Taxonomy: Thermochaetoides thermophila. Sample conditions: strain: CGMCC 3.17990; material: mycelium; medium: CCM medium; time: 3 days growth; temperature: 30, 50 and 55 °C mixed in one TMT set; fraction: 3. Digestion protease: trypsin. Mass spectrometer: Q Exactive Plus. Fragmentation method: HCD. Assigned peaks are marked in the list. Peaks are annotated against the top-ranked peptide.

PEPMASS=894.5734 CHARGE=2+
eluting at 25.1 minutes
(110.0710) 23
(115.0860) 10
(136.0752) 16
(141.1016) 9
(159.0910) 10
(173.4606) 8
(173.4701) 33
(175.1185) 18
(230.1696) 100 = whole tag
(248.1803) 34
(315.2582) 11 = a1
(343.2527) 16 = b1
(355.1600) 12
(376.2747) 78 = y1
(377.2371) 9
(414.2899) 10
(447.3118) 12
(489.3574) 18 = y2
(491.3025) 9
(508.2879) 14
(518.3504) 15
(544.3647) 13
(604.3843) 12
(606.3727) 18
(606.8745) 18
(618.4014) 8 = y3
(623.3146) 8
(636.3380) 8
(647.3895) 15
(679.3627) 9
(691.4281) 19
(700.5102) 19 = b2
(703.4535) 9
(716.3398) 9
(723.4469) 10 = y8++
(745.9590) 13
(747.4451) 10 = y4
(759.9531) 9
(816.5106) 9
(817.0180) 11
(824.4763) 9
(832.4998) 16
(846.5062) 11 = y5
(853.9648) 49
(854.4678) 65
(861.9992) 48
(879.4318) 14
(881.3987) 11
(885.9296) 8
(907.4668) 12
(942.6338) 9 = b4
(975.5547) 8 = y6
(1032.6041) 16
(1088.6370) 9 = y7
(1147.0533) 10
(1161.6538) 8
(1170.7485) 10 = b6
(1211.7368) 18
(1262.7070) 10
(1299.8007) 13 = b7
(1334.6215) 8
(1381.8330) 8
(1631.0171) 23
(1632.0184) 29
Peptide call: [TMT6plex]-IK[TMT6plex]LEVEELK[TMT6plex] 0.99
Modified residues: a TMT 6/10/11-plex tag on the N-terminus, a TMT 6/10/11-plex tag on K2 and a TMT 6/10/11-plex tag on K9; Calculated monoisotopic mass: 1787.1377 Da; Precursor error: -3.0 ppm; Explained intensity: 30%; Cleavages seen: 8 of 8; Observed mass: 1787.132 Da; Residues the ladder does not order: none
Likely interfering peptide: [TMT6plex]-FSSQIDEEDSVFR (2+, m/z 894.43): y1 175.1185, y4 508.2879, y5 623.3146, b4 679.3627, y7 881.3987, b6 907.4668